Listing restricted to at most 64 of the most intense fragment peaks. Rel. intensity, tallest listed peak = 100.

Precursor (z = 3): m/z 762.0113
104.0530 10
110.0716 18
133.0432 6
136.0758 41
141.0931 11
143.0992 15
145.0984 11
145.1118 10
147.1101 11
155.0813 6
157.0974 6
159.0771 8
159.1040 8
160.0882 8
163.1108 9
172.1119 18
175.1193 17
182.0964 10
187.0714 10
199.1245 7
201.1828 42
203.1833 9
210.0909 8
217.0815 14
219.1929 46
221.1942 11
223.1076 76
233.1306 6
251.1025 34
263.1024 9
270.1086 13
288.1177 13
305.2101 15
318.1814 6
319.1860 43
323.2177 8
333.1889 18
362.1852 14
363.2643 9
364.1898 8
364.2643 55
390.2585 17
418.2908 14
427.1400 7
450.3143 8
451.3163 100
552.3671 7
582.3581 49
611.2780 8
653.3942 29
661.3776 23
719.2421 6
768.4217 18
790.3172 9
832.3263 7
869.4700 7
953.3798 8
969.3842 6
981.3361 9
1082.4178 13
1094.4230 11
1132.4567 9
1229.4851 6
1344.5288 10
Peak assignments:
m/z 451.3163: y1
m/z 582.3581: y2
m/z 653.3942: y3
m/z 768.4217: y4
m/z 869.4700: y5
m/z 251.1025: b2
m/z 364.1898: b3
m/z 790.3172: b6
m/z 953.3798: b7
m/z 1082.4178: b8
m/z 1229.4851: b9
m/z 1344.5288: b10
m/z 223.1076: a2
m/z 159.0771: internal DA-28
m/z 187.0714: internal DA
m/z 217.0815: internal TD
m/z 263.1024: internal FD
m/z 270.1086: internal DAT-18
m/z 288.1177: internal DAT
m/z 427.1400: internal C[Carbamidomethyl]EH
m/z 104.0530: Imm-M
m/z 110.0716: Imm-H
m/z 133.0432: Imm-C(cam)
m/z 136.0758: Imm-Y
m/z 305.2101: cleaved tag
First choice: SYLC[Carbamidomethyl]EHYEFDATDAMK[iTRAQ8plex] (99%)
Calculated mass: 2283.0131 Da; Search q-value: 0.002; Measured neutral mass: 2283.012 Da

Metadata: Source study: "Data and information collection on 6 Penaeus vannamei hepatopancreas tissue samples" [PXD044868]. The material is from Penaeus vannamei. Proteins were subjected to digestion with trypsin. Instrument: Q Exactive HF.